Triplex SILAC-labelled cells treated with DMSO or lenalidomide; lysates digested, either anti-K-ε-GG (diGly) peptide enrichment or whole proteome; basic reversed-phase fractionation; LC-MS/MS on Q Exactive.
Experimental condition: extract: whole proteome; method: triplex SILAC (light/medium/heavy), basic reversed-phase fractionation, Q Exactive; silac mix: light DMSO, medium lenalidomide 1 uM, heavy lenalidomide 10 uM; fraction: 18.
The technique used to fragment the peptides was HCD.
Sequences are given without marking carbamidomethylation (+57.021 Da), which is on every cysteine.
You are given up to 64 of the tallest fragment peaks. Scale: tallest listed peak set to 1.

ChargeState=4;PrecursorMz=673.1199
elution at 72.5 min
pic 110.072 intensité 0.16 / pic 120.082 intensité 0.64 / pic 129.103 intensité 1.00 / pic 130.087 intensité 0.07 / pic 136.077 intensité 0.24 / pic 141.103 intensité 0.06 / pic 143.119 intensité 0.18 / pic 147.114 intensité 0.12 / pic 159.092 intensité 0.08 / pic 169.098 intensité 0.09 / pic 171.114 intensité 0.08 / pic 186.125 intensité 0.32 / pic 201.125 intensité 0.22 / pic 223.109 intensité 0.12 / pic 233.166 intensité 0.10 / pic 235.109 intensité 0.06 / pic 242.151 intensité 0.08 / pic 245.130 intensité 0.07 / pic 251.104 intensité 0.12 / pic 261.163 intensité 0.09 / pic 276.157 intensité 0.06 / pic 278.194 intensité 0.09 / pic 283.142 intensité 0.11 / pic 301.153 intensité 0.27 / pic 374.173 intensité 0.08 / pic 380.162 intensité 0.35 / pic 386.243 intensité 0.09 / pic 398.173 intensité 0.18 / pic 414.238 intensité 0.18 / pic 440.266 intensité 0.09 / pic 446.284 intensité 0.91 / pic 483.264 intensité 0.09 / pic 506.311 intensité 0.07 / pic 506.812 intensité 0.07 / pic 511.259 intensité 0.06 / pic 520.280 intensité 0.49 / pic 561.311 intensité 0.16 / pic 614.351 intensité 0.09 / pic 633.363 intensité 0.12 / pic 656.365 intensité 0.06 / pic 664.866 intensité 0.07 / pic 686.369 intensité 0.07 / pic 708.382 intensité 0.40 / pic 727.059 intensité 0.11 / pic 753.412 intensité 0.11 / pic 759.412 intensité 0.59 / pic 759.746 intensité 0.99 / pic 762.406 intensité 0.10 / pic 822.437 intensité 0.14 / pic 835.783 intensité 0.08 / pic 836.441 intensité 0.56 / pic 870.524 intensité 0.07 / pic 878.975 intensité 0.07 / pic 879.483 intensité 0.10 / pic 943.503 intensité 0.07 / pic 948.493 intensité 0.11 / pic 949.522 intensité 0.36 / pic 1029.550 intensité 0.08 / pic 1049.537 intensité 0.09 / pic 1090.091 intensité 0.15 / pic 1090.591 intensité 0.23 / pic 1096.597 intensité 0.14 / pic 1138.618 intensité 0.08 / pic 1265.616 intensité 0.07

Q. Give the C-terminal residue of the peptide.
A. That is lysine (K).

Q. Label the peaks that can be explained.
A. 147.114 [y1 +K]; 276.157 [y2 +E]; 520.280 [y4 +PF]; 633.363 [y5 +I]; 762.406 [y6 +E]; 948.493 [y7 +W]; 1049.537 [y8 +T]; 1265.616 [y10 +SE]; 1090.091 [y18^2]; 727.059 [y18^3]; 1138.618 [y19^2 +P]; 759.412 [y19^3]; 186.125 [b2 +GK]; 301.153 [b3 +D]; 414.238 [b4 +I]; 686.369 [b18^3]; 129.103 [y1-H2O]; 130.087 [y1-NH3]; 169.098 [b2-NH3]; 283.142 [b3-H2O]; 386.243 [a4]; 374.173 [internal-PFE]; 110.072 [H immonium]; 120.082 [F immonium]; 159.092 [W immonium]; 759.746 [y19^3 iso1]; 1090.591 [y18^2 iso1]

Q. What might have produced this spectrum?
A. GKDIPPILRPSLHSETWEIPFEK
Confidence: 0.99

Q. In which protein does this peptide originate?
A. Integrin alpha-L (ITGAL, P20701), residues 747 to 769.

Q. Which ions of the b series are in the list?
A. b2, b3, b4 and b18.